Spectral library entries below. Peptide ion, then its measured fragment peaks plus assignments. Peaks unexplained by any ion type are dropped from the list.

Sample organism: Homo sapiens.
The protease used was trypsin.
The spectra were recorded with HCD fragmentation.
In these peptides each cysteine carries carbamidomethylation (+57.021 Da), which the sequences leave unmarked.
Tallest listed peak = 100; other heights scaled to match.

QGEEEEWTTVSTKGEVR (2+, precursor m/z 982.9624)
159.091 11 imm W
168.077 6 b2-H2O
175.119 27 y1
186.087 6 b2
187.071 6 int GE
241.082 26 int EE-H2O
259.092 26 int EE
274.186 33 y2
297.119 11 b3-H2O
298.103 24 b3-NH3
315.130 18 b3
370.123 14 int EEE-H2O
388.134 16 int EEE
426.160 21 b4-H2O
427.144 28 b4-NH3
460.250 29 y4
555.201 15 b5-H2O
556.185 18 b5-NH3
571.321 4 y5-NH3
573.215 7 b5
588.345 15 y5
632.337 7 y11^2
684.248 11 b6-H2O
685.229 16 b6-NH3
689.394 21 y6
702.257 9 b6
759.402 7 y7-NH3
776.424 83 y7
871.315 13 b7-NH3
875.493 35 y8
973.957 49 p-H2O^2
976.540 56 y9
1077.587 100 y10
1263.667 72 y11
1374.710 6 y12-H2O
1392.708 40 y12
1521.752 25 y13
1632.791 6 y14-H2O
1836.870 6 y16
P(correct): 99%